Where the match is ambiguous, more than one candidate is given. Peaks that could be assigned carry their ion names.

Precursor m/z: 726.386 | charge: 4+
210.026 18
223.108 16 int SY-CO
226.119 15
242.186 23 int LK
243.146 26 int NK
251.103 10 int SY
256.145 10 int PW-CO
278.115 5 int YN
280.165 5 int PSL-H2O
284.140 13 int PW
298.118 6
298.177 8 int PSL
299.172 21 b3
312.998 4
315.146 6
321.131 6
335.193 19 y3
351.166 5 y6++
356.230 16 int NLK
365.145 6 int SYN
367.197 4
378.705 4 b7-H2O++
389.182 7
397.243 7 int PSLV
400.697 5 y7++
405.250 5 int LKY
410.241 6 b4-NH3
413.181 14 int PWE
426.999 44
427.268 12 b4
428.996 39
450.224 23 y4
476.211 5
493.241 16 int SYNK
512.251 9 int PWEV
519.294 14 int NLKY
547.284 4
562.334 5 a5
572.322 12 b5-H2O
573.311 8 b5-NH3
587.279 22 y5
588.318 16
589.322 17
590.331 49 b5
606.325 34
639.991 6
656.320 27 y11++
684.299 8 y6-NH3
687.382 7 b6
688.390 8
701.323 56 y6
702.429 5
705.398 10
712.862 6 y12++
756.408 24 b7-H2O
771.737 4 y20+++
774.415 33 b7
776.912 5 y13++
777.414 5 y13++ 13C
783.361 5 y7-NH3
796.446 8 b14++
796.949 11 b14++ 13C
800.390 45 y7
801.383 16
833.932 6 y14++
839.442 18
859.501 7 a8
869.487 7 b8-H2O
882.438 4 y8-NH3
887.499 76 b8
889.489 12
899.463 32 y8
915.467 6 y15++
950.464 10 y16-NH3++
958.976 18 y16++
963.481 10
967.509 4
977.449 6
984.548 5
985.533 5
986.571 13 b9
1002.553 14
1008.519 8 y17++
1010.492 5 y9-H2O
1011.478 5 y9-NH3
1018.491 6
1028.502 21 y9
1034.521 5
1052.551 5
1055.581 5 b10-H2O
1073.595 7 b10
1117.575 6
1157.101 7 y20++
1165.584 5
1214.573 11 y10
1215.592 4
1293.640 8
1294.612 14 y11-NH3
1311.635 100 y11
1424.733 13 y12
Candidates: {"ANLKYPSLVSYNKLPWEVVNHDSTK": "very strong, 99%"}
Mods: none; Molecular formula: C133H204N34O39; Calculated mass: 2901.5025 Da; Backbone bonds with an ion: 20 of 24; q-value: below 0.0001; From protein: Uncharacterized protein (LtaPh_0801200, A0A640KAH6); Protein's organism: Leishmania tarentolae; Observed mass: 2901.515 Da; Order taken from the database: A1-L3, S23-K25

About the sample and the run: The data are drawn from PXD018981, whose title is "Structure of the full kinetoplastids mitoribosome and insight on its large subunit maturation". Organisms in this study: Leishmania tarentolae and Trypanosoma cruzi cruzi. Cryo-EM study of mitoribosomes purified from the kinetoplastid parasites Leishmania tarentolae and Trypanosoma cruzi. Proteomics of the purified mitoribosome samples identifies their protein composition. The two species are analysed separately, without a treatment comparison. Enzyme used for proteolysis: trypsin. Acquisition instrument: Q Exactive.